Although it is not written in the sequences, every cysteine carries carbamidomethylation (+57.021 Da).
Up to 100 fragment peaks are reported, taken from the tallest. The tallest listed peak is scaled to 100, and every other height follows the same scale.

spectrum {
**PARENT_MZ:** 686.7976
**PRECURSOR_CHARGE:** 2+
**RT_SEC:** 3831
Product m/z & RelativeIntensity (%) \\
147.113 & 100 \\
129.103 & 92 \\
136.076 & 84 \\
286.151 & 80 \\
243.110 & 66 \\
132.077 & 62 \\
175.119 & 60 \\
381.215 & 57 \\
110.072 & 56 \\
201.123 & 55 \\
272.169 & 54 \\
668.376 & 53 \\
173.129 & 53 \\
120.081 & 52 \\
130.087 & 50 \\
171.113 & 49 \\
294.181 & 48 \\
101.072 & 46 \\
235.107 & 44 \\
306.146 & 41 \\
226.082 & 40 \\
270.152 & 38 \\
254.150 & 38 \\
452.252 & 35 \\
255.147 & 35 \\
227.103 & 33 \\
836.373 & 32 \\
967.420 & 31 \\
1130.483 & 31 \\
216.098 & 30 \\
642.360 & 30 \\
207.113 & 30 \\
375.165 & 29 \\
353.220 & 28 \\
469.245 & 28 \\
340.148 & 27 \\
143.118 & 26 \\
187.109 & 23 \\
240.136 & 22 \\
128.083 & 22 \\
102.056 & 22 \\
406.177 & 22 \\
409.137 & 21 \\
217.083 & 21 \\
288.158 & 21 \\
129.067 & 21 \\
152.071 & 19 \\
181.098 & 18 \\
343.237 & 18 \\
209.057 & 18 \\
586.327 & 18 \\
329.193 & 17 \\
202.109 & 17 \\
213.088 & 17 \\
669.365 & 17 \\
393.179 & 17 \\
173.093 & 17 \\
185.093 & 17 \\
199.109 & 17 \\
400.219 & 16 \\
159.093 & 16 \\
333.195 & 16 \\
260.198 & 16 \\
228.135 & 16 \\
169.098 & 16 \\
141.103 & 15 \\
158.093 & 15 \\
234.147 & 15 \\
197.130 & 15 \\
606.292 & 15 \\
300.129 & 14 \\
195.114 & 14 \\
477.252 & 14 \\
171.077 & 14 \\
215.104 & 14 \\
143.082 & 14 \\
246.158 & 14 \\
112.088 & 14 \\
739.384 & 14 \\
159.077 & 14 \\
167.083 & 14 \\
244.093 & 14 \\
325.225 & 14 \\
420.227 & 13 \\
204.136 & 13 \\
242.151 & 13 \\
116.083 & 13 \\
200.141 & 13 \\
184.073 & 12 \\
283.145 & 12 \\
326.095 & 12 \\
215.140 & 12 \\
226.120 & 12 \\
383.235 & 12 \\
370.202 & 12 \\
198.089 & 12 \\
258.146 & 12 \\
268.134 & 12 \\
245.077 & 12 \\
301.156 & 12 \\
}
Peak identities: 101.072 [imm Q] | 102.056 [imm E] | 129.103 [y1-H2O] | 130.087 [y1-NH3] | 136.076 [imm Y] | 147.113 [y1] | 159.093 [imm W] | 226.082 [b2-NH3] | 243.110 [b2] | 333.195 [y2] | 406.177 [b3] | 420.227 [y3] | 477.252 [y4] | 606.292 [y5] | 836.373 [y7] | 967.420 [y8] | 1130.483 [y9]
Proposed peptides:
1. NQYMTEEGSWK, 0.99
Mods: none
Molecular formula: C59H85N15O21S
Theoretical neutral mass: 1371.5765 Da
Backbone bonds with an ion: 8 of 10
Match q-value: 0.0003
Protein: Amyloid-beta-like protein (apl-1, Q10651)
Location: 46-56
Taxon: Caenorhabditis elegans
Order not fixed by the main ion series: N1-Q2, T5-E6

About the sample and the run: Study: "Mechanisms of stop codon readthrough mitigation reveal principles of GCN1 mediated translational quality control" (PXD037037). The study's record names Caenorhabditis elegans and Homo sapiens. Digestion was done with trypsin. For these measurements the instrument was Q Exactive HF and fragmentation was done by HCD.